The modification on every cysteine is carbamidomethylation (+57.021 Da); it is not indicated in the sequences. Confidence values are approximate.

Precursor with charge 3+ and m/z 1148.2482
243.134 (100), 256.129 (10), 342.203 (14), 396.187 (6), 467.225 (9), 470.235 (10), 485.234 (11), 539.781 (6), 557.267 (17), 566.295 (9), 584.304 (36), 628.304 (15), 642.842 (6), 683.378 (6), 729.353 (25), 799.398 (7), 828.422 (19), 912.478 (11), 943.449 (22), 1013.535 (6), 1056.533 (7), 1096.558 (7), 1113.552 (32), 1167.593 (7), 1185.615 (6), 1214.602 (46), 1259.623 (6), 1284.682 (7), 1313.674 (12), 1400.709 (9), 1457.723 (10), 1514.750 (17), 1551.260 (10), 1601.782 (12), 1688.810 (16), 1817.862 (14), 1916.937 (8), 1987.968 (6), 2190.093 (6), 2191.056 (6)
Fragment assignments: 470.235 y4+, 557.267 y5+ +S, 628.304 y6+ +A, 729.353 y7+ +T, 828.422 y8+ +V, 943.449 y9+ +D, 1056.533 y10+ +L, 1113.552 y11+ +G, 1214.602 y12+ +T, 1313.674 y13+ +V, 1400.709 y14+ +S, 1457.723 y15+ +G, 1514.750 y16+ +G, 1601.782 y17+ +S, 1688.810 y18+ +S, 1817.862 y19+ +E, 1916.937 y20+ +V, 1987.968 y21+ +A, 1259.623 y26++, 1551.260 y33++, 243.134 b2+ +LE, 342.203 b3+ +V, 396.187 y3-NH3+, 256.129 internal PAS, 485.234 internal PASGTA
Candidates:
1. LEVPASGTAVSQLTTAVESSGGSVTGLDVTASGHEK - 0.99
Calculated monoisotopic mass: 3441.7111 Da
Precursor mass error: +3.4 ppm
Share of listed intensity explained: 77%
Bonds covered: 21 of 35
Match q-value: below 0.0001
Precursor neutral mass: 3441.723 Da
Order not shown by the fragments: L1-E2, P4-V10, S11-T15, G33-K36

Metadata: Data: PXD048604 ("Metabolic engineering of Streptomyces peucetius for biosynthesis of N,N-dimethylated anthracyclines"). This sample is of Streptomyces peucetius subsp. caesius origin. Digested with trypsin. Note that the data were acquired on Q Exactive HF with HCD fragmentation.